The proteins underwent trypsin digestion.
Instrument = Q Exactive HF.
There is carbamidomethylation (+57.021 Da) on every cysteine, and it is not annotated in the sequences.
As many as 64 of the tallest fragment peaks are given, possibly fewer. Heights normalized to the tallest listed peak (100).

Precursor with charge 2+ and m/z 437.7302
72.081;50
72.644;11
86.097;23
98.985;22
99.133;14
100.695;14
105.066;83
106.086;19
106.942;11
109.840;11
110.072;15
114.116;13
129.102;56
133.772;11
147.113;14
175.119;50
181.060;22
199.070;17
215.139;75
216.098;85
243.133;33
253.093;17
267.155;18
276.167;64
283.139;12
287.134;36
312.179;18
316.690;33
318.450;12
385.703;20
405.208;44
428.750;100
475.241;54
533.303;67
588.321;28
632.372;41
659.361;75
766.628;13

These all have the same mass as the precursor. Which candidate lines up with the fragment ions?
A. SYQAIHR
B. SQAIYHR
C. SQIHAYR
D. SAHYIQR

The answer is B, SQAIYHR.

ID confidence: 0.99
Marked peaks:
175.119 → y1 +R
312.179 → y2 +H
475.241 → y3 +Y
588.321 → y4 +I
659.361 → y5 +A
216.098 → b2 +SQ
287.134 → b3 +A
385.703 → y6-NH3²⁺
199.070 → b2-NH3
86.097 → imm. L/I
110.072 → imm. H